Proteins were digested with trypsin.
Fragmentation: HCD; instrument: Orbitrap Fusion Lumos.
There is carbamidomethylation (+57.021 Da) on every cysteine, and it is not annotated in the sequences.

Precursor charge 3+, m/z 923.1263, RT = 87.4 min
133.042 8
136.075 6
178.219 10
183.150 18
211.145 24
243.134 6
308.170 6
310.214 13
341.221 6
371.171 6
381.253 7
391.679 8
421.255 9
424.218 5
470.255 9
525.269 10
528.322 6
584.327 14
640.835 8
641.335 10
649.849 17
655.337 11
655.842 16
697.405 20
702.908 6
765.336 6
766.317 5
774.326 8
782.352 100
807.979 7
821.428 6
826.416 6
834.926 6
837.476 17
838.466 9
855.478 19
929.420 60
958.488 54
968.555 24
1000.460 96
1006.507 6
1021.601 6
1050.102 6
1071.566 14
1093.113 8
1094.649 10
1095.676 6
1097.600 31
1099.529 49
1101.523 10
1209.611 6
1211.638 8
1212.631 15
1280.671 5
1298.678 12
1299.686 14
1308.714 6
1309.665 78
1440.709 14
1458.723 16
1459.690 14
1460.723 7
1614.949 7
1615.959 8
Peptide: AVHLYISALENSCPLVAFPCTNYK (99%)
Modifications: only the fixed ones
Elemental formula: C125H191N31O36S2
Monoisotopic mass: 2766.3509 Da
Error: +2.2 ppm
Observed mass: 2766.357 Da
Order taken from the database: A1-H3, S7-A8, P14-L15, P19-C20, N22-K24
Marked peaks:
424.22,y3 +NYK
525.27,y4 +T
782.35,y6 +PC
391.68,y6 2+
929.42,y7 +F
1000.46,y8 +A
1099.53,y9 +V
1309.67,y11 +PL
655.34,y11 2+
308.17,b3 +AVH
421.26,b4 +L
584.33,b5 +Y
697.41,b6 +I
855.48,b8 +SA
968.56,b9 +L
1097.60,b10 +E
1211.64,b11 +N
1298.68,b12 +S
649.85,b12 2+
1458.72,b13 +C
834.93,b15 2+ +PL
765.34,y6-NH3
1280.67,b12-H2O
640.84,b12-H2O 2+
641.34,b12-NH3 2+
1440.71,b13-H2O
826.42,b15-NH3 2+
183.15,int PL-CO
211.15,int PL
243.13,int LE
310.21,int PLV
381.25,int PLVA
528.32,int PLVAF
133.04,immonium C(cam)
136.08,immonium Y
655.84,y11 2+ isotope
1299.69,b12 isotope